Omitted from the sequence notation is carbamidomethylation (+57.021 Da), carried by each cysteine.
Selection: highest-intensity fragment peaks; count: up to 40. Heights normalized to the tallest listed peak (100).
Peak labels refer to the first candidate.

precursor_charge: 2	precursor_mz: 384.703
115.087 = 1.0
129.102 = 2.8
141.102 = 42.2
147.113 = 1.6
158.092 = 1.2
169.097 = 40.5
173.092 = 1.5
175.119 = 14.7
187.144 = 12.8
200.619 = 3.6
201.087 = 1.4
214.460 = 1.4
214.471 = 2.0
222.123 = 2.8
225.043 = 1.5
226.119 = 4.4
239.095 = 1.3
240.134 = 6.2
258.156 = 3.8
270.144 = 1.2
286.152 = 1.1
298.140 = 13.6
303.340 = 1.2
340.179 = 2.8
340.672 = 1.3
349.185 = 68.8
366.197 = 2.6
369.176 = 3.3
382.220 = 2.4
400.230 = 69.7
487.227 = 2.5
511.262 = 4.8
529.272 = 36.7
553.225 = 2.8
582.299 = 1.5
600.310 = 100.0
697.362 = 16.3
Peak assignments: 175.119 [y1] | 400.230 [y3] | 529.272 [y4] | 600.310 [y5] | 697.362 [y6] | 349.185 [y6++] | 169.097 [b2] | 240.134 [b3] | 369.176 [b4] | 158.092 [y1-NH3] | 286.152 [y2-NH3] | 382.220 [y3-H2O] | 511.262 [y4-H2O] | 582.299 [y5-H2O] | 340.179 [y6-H2O++] | 340.672 [y6-NH3++] | 222.123 [b3-H2O] | 141.102 [a2] | 173.092 [internal-AE-CO] | 201.087 [internal-AE] | 226.119 [internal-PQ] | 298.140 [internal-PAE]
Best match: APAEPQR
Probability correct: 0.99
Modifications: none; Observed mass: 767.391 Da; Order taken from the database: P5-Q6

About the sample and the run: Digestion protease: trypsin. Mass spectrometer used: Q Exactive HF.